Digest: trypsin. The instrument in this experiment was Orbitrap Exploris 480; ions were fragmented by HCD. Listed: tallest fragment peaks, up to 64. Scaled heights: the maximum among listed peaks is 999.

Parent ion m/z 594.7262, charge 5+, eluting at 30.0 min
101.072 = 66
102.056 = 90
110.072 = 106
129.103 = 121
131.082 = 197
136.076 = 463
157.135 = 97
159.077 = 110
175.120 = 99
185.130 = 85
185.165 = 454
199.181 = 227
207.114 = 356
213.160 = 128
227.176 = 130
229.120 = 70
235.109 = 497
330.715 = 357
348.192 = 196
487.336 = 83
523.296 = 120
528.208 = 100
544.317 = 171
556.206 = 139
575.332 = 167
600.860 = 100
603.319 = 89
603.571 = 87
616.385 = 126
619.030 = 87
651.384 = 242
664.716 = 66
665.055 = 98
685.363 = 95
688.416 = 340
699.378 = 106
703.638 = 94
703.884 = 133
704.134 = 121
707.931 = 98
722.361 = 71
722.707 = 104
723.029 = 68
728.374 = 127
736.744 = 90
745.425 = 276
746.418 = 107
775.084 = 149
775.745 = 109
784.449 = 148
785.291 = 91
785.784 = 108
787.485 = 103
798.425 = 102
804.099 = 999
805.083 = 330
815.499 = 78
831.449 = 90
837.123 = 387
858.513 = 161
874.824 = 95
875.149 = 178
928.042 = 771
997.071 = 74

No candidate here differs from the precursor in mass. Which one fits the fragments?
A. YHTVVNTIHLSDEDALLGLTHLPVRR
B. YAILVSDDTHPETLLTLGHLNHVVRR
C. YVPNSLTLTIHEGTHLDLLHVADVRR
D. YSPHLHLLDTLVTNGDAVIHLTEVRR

Answer: B

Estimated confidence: 99%
Labelled peaks:
175.12 y(1) +R
544.32 y(9)(2+)
600.86 y(10)(2+) +L
651.38 y(11)(2+) +T
707.93 y(12)(2+) +L
928.04 y(16)(2+)
619.03 y(16)(3+)
664.72 y(17)(3+) +H
736.74 y(19)(3+) +DT
775.08 y(20)(3+) +D
804.10 y(21)(3+) +S
837.12 y(22)(3+) +V
235.11 b(2) +YA
348.19 b(3) +I
207.11 a(2)
157.14 int. AI-CO
185.13 int. AI
185.17 int. LV-CO
199.18 int. IL-CO
213.16 int. LV
227.18 int. IL
102.06 immonium E
110.07 immonium H
136.08 immonium Y
665.06 y(17)(3+) iso1